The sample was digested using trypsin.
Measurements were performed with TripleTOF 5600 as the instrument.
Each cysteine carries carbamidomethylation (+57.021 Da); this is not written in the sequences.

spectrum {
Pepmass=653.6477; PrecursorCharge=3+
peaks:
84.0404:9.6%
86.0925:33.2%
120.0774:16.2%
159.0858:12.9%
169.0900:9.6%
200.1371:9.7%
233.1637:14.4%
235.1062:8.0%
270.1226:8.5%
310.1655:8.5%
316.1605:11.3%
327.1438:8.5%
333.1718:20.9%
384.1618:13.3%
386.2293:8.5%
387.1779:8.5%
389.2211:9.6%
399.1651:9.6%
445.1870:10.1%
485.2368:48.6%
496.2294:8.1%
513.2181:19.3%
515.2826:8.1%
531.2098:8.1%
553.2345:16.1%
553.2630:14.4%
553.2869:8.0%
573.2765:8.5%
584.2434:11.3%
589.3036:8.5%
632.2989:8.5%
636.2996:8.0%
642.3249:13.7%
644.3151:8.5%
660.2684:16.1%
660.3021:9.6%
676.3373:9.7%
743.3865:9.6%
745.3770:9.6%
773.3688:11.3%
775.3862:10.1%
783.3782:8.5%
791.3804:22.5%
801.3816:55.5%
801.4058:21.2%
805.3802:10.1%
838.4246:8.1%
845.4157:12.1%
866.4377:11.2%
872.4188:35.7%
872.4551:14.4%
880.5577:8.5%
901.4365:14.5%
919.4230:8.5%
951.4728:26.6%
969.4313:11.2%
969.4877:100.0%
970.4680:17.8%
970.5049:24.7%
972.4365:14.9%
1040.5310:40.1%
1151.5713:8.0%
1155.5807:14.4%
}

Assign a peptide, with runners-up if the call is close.
GGTWEFLQAPAFTGYGEK
Probability: 99%

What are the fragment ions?
y7 (801.3816), y9(2+) (485.2368), y8 (872.4188), y17(2+) (951.4728), b7 (791.3804), y3 (333.1718), b5-H2O (513.2181), b6-H2O (660.2684), b8-H2O (901.4365), y5 (553.2630), b4-H2O (384.1618), b7-H2O (773.3688), FLQ internal (389.2211), y7-H2O (783.3782), b8 (919.4230), b5 (531.2098), y6-H2O (636.2996)

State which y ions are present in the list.
y3, y5, y7, y8, y9 and y17.